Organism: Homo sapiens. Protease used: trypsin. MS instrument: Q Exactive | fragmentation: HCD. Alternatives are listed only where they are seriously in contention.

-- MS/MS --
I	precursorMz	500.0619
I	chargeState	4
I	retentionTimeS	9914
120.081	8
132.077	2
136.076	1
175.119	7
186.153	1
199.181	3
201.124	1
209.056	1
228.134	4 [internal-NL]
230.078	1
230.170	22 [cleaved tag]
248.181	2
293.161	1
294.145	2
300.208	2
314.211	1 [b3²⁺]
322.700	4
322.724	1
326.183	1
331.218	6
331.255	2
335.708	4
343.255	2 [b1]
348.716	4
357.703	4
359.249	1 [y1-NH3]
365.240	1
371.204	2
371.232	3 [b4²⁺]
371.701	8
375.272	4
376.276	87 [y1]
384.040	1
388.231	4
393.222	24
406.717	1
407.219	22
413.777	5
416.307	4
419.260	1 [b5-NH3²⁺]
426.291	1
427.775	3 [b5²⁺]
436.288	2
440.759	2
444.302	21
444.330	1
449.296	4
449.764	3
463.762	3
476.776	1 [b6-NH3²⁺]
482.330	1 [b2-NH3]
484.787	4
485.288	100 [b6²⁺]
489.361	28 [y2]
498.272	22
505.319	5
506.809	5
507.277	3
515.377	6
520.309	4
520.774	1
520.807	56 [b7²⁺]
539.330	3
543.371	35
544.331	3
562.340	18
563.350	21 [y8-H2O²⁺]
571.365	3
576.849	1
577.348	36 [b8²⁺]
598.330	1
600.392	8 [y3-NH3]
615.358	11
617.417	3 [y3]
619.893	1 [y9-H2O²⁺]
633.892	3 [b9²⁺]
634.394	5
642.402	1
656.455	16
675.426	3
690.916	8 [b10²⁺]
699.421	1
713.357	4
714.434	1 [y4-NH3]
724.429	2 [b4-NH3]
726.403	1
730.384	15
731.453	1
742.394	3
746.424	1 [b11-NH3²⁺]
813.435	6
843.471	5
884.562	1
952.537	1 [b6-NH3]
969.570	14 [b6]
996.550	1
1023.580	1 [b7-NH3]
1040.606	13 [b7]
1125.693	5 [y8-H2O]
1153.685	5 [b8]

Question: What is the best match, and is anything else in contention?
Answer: [+229.1629]-LRQNLDALLNQLK[+229.1629]
Reliability: very high, 99%

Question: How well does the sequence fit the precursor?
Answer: With a calculated m/z of 500.0622, the error comes to -0.7 ppm.

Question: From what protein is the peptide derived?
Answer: Cytoplasmic dynein 1 heavy chain 1 (DYNC1H1, Q14204), residues 1359 to 1371.